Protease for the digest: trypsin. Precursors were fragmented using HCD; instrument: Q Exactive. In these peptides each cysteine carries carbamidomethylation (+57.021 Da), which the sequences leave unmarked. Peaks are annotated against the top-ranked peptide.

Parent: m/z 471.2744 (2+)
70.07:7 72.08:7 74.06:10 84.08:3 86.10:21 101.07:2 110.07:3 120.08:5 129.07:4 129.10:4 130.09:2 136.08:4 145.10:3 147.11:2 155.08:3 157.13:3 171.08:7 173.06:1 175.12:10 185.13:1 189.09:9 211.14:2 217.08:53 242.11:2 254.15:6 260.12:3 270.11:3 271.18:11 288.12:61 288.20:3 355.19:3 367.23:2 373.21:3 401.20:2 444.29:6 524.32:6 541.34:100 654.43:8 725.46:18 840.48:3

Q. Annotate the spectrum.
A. 70.07 is immonium P, 72.08 is immonium V, 74.06 is a1, 86.10 is immonium L/I, 155.08 is int PG, 157.13 is int AL-CO, 175.12 is y1, 185.13 is int AL, 189.09 is a2, 211.14 is int LP, 217.08 is b2, 254.15 is int PGV, 260.12 is a3, 270.11 is b3-H2O, 271.18 is y5^2+, 288.12 is b3, 288.20 is y2, 367.23 is int LPGV, 373.21 is a4, 401.20 is b4, 444.29 is y4, 524.32 is y5-NH3, 541.34 is y5, 654.43 is y6, 725.46 is y7, 840.48 is y8

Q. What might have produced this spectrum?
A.
1. TDALPGVLR, probability 0.99

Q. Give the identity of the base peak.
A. Peak m/z 541.34 -> y5: the last 5 residues (PGVLR), charge 1+.